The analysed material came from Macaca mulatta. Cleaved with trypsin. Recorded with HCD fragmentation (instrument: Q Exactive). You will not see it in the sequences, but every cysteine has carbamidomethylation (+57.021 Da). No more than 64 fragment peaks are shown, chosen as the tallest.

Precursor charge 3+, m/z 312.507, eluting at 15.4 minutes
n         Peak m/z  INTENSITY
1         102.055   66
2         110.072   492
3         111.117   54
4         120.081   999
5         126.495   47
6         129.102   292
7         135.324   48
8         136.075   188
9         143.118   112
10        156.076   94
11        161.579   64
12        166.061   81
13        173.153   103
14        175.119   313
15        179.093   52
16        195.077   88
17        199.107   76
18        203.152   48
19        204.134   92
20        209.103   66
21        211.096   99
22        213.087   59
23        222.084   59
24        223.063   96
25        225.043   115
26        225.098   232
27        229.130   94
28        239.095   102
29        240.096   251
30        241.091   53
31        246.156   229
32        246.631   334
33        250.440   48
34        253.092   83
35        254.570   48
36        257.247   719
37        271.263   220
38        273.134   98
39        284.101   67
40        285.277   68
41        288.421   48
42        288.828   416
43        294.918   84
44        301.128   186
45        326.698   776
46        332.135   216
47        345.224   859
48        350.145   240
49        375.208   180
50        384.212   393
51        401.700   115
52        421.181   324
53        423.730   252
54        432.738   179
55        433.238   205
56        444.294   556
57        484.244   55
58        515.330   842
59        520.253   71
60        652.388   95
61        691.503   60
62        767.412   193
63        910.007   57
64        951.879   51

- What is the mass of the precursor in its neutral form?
  934.499 Da; that is (m/z − 1.00728) times 3.

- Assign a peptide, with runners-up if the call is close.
  APN(deam)HAVVAR - near certain, 99%

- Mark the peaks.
  H immonium	110.07
y1	175.12
internal-HA	209.10
b4(2+)	211.10
internal-PN(deam)	213.09
internal-N(deam)H-28	225.10
y2-17	229.13
y2	246.16
internal-N(deam)H	253.09
y8(3+)	288.83
y6(2+)	326.70
y3	345.22
internal-PN(deam)H	350.15
y7(2+)	384.21
b4	421.18
y8(2+)	432.74
y4	444.29
y5	515.33
internal-PN(deam)HAV	520.25
y6	652.39
y7	767.41